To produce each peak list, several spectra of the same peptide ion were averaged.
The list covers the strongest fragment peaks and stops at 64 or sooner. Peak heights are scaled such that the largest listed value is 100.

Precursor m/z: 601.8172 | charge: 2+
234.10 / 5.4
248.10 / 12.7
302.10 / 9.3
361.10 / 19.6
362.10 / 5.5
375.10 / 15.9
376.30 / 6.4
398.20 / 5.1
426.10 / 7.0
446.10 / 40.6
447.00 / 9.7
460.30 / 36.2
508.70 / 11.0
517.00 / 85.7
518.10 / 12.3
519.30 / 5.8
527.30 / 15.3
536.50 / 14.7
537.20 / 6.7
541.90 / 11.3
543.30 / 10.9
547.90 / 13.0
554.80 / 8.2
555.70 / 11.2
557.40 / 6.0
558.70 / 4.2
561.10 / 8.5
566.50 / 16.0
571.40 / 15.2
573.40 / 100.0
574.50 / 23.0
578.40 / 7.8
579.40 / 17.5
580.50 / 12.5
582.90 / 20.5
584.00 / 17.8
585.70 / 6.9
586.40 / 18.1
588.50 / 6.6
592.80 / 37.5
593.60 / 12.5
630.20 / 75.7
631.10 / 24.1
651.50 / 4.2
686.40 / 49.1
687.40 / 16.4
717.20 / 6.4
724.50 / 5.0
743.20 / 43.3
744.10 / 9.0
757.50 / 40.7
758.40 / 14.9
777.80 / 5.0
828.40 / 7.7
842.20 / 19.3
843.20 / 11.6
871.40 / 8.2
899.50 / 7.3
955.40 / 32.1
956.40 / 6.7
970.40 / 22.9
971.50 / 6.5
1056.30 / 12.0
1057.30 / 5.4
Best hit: C[Pyro-carbamidomethyl]C[Carbamidomethyl]AAAIIVLTK (high)
Modifications: cyclised carbamidomethylation on C1 and carbamidomethylation on C2; Intensity explained: 66%; Protein match: Pyruvate kinase PKLR (Pklr, P12928); Protein positions: 466-476
Ion assignments: [(248.10, "y2"), (361.10, "y3"), (460.30, "y4"), (573.40, "y5"), (686.40, "y6"), (757.50, "y7"), (828.40, "y8"), (899.50, "y9"), (375.10, "b3"), (446.10, "b4"), (517.00, "b5"), (630.20, "b6"), (743.20, "b7"), (842.20, "b8"), (955.40, "b9"), (592.80, "precursor-H2O^2+"), (362.10, "y3 isotope"), (447.00, "b4 isotope"), (518.10, "b5 isotope"), (574.50, "y5 isotope"), (631.10, "b6 isotope"), (687.40, "y6 isotope"), (744.10, "b7 isotope"), (758.40, "y7 isotope"), (843.20, "b8 isotope"), (956.40, "b9 isotope")]

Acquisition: Derived from Rattus norvegicus. Fragmentation used: CID. Fragment tolerance: 0.5 m/z.